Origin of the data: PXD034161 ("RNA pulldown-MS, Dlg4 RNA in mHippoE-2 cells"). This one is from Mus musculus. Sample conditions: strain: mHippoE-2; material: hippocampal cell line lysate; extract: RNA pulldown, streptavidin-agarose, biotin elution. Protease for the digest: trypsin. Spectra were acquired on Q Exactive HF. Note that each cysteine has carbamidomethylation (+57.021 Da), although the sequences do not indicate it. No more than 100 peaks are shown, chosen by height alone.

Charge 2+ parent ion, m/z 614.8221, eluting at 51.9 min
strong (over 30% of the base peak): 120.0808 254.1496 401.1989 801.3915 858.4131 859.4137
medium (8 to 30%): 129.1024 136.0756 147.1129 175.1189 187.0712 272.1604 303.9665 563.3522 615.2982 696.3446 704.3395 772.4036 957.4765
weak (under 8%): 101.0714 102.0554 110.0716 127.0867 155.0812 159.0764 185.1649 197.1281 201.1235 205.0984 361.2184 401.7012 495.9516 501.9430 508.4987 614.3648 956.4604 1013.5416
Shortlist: {"ASIVGPPMDSVR": 0.99}
Modifications: none
Calculated mass: 1227.6282 Da
Precursor mass error: +1.2 ppm
Intensity explained: 59%
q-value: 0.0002
Organism: Mus musculus
Measured neutral mass: 1227.630 Da
Residues the ladder does not order: A1-S2, P7-D9, S10-V11
Assignments:
175.12 → y1
361.22 → y3
704.34 → y6
801.39 → y7
401.20 → y7^2
858.41 → y8
957.48 → y9
159.08 → b2
272.16 → b3
254.15 → b3-18
127.09 → GP-28 internal
155.08 → GP internal
201.12 → SI internal
401.70 → y7^2 isotope
859.41 → y8 isotope